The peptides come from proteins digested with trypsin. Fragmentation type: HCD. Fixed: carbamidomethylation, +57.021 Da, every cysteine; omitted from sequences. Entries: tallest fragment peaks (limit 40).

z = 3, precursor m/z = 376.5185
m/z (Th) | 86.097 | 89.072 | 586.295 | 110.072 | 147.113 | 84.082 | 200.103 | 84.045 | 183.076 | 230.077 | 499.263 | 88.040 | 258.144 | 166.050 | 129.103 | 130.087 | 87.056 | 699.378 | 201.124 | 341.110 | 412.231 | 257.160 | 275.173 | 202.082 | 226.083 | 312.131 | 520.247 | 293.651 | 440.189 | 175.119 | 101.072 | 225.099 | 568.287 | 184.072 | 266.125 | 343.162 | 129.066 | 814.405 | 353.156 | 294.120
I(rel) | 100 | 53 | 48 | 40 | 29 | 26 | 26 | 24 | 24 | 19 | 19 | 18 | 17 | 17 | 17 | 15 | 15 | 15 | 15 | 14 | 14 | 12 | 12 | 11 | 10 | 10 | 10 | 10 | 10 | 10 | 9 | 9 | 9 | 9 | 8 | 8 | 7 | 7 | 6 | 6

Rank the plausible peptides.
AQNDLSSHQK
Estimated confidence: highly likely

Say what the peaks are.
86.10 Imm-L/I, 586.30 y5, 110.07 Imm-H, 147.11 y1, 84.08 Imm-K-NH3, 200.10 b2, 84.05 Imm-Q-NH3, 183.08 b2-NH3, 230.08 int(ND), 499.26 y4, 88.04 Imm-D, 258.14 y2-NH3, 129.10 y1-H2O, 130.09 y1-NH3, 87.06 Imm-N, 699.38 y6, 201.12 int(LS), 412.23 y3, 257.16 y2-H2O, 275.17 y2, 202.08 int(ND-CO), 312.13 int(SSH), 520.25 y9-NH3^2+, 293.65 y5^2+, 440.19 int(SSHQ), 101.07 Imm-Q, 225.10 int(SH), 568.29 y5-H2O, 266.13 int(HQ), 343.16 int(NDL), 814.41 y7, 353.16 int(SHQ), 294.12 int(SSH-H2O)

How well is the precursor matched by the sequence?
The theoretical value, m/z 376.5195, yields a relative error of -2.7 ppm.